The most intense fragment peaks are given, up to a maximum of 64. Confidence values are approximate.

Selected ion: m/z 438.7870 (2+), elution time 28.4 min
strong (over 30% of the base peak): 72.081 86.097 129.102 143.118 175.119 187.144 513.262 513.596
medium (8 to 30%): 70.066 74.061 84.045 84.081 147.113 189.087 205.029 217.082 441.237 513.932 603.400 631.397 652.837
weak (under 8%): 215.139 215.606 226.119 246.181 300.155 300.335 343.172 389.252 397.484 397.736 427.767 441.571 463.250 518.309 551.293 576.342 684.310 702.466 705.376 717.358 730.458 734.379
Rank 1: KFIKNVK
Chance of being right: 25%
Other candidates: KFLVNKK (10%); VVRYLVK (10%)
Precursor neutral mass: 875.559 Da
Identified fragments (best match): immonium V (72.08), immonium K-17 (84.08), immonium L/I (86.10), y1-18 (129.10), y1 (147.11), y2 (246.18), b3 (389.25), a5 (603.40), b5 (631.40), a6 (702.47), b6 (730.46)

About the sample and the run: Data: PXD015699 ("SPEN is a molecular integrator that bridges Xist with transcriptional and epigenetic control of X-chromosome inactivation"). The specimen is from Mus musculus. Conditions of this sample: material: nuclear extract; extract: GFP-trap immunoprecipitate. Protease for the digest: trypsin. Spectra from Q Exactive HF-X, fragmentation method HCD.